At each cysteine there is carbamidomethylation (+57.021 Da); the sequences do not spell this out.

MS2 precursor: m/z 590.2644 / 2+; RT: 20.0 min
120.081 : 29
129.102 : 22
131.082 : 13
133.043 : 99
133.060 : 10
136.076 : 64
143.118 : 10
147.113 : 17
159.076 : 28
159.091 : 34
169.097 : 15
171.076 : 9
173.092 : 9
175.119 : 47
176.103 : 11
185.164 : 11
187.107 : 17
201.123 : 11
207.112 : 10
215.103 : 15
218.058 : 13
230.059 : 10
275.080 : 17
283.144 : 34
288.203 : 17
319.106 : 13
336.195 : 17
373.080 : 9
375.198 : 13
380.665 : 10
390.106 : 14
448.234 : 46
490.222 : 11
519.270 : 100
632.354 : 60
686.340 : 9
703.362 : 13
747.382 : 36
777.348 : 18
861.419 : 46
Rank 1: TGCNDLACLR
Confidence in the match: firm
PTMs: only the fixed ones
Elemental formula: C45H78N16O17S2
Theoretical neutral mass: 1178.5172 Da
Mass error: -2.5 ppm
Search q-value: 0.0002
Marked peaks: 131.082: a2 | 133.043: imm(C(cam)) | 159.076: b2 | 175.119: y1 | 218.058: internal GC | 275.080: internal CN | 288.203: y2 | 319.106: b3 | 390.106: internal CND | 448.234: y3 | 519.270: y4 | 632.354: y5 | 747.382: y6 | 861.419: y7

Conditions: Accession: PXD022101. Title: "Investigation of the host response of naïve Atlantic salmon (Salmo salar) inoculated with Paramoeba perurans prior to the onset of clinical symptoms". The sample originates from Salmo salar. Peptides were produced with trypsin as the protease. Fragment spectra were generated by HCD and measured on Q Exactive.